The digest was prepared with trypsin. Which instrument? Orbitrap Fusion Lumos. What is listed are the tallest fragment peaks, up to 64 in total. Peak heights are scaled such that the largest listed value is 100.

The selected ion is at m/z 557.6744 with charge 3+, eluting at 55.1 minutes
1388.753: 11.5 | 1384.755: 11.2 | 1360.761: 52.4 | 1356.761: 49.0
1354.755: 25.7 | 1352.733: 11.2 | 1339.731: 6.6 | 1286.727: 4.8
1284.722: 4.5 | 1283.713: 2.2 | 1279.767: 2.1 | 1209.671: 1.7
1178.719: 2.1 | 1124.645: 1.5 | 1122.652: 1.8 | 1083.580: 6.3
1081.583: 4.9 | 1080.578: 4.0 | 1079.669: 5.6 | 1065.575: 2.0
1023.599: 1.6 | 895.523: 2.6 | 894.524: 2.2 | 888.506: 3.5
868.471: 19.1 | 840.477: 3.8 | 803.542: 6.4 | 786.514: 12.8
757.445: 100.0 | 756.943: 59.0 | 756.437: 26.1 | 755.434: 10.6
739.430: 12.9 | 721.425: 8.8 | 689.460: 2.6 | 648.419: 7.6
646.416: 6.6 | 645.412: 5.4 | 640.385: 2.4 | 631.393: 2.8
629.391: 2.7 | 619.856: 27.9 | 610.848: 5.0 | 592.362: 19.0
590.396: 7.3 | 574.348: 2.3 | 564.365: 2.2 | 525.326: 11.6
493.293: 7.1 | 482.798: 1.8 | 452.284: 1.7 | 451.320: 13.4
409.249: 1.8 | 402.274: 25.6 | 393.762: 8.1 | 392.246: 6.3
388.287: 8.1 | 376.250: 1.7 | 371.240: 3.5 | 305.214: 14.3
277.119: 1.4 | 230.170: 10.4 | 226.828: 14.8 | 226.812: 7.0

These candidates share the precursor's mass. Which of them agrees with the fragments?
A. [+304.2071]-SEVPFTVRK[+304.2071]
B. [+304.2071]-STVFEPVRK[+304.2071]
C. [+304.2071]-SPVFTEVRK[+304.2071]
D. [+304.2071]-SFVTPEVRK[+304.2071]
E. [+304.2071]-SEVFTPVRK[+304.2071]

Answer B: [+304.2071]-STVFEPVRK[+304.2071].

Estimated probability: 99%
What each peak is:
451.320 y1
803.542 y4
402.274 y4²⁺
1178.719 y7
1279.767 y8
640.385 y8²⁺
392.246 b1
493.293 b2
592.362 b3
739.430 b4
868.471 b5
610.848 b8²⁺
590.396 y2-NH3
689.460 y3-NH3
786.514 y4-NH3
393.762 y4-NH3²⁺
574.348 b3-H2O
721.425 b4-H2O
564.365 a3
840.477 a5
305.214 tag ion